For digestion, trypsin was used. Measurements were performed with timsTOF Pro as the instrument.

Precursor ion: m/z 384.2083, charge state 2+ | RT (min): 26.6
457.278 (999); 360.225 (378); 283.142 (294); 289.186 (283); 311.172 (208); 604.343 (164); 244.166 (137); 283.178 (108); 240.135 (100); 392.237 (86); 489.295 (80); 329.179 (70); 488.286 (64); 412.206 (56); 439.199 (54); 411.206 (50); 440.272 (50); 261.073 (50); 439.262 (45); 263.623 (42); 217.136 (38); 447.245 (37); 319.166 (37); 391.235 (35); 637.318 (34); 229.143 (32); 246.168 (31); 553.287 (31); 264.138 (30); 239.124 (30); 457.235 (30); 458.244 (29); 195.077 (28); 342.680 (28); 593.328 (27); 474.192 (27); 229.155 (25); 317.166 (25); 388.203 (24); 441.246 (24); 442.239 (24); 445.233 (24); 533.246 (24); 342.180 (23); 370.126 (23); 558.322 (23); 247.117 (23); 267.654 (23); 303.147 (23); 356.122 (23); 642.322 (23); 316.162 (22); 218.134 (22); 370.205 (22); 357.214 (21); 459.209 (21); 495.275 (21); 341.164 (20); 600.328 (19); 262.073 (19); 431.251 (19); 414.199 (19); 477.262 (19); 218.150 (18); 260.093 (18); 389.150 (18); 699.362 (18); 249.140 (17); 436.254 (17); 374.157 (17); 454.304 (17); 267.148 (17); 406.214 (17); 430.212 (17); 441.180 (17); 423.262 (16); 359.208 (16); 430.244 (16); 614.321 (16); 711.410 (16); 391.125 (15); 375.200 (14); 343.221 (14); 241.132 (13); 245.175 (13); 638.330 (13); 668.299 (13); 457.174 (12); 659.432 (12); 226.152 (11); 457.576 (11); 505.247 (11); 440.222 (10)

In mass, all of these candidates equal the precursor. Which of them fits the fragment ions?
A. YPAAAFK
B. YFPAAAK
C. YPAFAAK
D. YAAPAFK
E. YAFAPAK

Pick B, YFPAAAK.

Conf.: confident
Ions assigned:
| m/z | ion |
|---|---|
| 218.150 | y2 |
| 289.186 | y3 |
| 360.225 | y4 |
| 457.278 | y5 |
| 229.143 | y5^2+ |
| 604.343 | y6 |
| 283.142 | a2 |
| 375.200 | parent-H2O^2+ |
| 240.135 | internal PAA |
| 311.172 | internal PAAA |